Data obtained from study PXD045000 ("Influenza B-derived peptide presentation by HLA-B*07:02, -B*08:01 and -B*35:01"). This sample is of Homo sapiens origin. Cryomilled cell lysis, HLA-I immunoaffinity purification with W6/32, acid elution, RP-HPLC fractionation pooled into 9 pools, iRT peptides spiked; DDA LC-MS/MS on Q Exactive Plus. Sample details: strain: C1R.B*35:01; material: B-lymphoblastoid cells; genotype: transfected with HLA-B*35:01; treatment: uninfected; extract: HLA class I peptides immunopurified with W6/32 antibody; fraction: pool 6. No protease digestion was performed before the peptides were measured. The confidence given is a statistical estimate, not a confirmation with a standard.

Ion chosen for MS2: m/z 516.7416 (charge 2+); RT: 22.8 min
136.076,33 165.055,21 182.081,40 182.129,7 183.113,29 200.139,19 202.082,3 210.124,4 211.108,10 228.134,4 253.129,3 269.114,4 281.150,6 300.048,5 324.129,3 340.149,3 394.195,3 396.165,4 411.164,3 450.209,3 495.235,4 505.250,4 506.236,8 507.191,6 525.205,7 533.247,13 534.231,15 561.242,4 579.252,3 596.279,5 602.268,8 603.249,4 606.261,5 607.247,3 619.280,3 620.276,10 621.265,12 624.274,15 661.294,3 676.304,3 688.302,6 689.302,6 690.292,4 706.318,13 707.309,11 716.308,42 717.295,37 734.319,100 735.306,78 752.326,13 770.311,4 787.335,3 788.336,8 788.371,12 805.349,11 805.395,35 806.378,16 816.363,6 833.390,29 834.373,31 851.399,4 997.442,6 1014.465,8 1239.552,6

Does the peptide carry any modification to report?
No reportable modification.

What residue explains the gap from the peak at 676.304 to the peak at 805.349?
The interval measures 129.045 and matches glutamate (E), residue mass 129.043.

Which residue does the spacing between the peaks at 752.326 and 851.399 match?
Subtraction gives 99.073, which matches the residue mass of valine (V) (99.068).

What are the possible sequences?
{"QVEGHSNVY": "confident, 99%"}

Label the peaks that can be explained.
136.08 (immonium Y) | 182.08 (y1+) | 200.14 (a2+) | 202.08 (internal SN) | 210.12 (b2-H2O+) | 211.11 (b2-NH3+) | 228.13 (b2+) | 281.15 (y2+) | 324.13 (internal EGH) | 340.15 (b3-NH3+) | 396.17 (internal GHSN) | 411.16 (internal EGHS) | 533.25 (b5-H2O+) | 534.23 (b5-NH3+) | 619.28 (y5+) | 620.28 (b6-H2O+) | 621.27 (b6-NH3+) | 676.30 (y6+) | 734.32 (b7-H2O+) | 735.31 (b7-NH3+) | 752.33 (b7+) | 787.34 (y7-H2O+) | 805.35 (y7+) | 833.39 (b8-H2O+) | 834.37 (b8-NH3+) | 851.40 (b8+)

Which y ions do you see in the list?
y1, y2, y5, y6 and y7.

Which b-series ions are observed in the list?
b2, b7 and b8.

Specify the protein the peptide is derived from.
Ferroptosis suppressor protein 1 (AIFM2, Q9BRQ8), residues 273 to 281.